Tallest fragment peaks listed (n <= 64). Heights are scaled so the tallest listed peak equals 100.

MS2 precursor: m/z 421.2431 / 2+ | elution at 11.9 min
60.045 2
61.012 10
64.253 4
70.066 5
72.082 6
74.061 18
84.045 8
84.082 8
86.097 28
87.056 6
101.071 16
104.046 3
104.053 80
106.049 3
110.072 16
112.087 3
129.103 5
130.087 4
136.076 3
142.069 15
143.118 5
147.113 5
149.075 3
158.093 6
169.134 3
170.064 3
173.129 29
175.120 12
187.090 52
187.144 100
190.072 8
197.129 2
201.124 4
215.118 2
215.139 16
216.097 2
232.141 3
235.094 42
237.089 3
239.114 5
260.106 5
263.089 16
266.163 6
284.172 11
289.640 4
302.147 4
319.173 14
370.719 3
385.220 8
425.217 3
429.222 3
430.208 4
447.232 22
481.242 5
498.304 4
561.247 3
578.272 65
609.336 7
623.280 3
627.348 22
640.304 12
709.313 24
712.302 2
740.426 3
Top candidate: TLEITHK [strong]
Molecular formula: C37H64N10O12 | Precursor mass error: +1.3 ppm | Explained intensity: 35% | Backbone bonds with an ion: 6 of 6 | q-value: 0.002 | Measured neutral mass: 840.472 Da | Specificity: one end was not made by the enzyme | Order taken from the database: none
Assignments:
| m/z | ion |
|---|---|
| 74.061 | a1 |
| 84.045 | Imm-E-H2O |
| 84.082 | Imm-K-NH3 |
| 86.097 | Imm-L/I |
| 110.072 | Imm-H |
| 129.103 | y1-H2O |
| 130.087 | y1-NH3 |
| 147.113 | y1 |
| 187.144 | a2 |
| 197.129 | b2-H2O |
| 215.139 | b2 |
| 266.163 | y2-H2O |
| 284.172 | y2 |
| 370.719 | y6²⁺ |
| 385.220 | y3 |
| 481.242 | int. EITH |
| 498.304 | y4 |
| 609.336 | y5-H2O |
| 627.348 | y5 |
| 740.426 | y6 |

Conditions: The protease here was trypsin. Spectra were acquired by HCD fragmentation.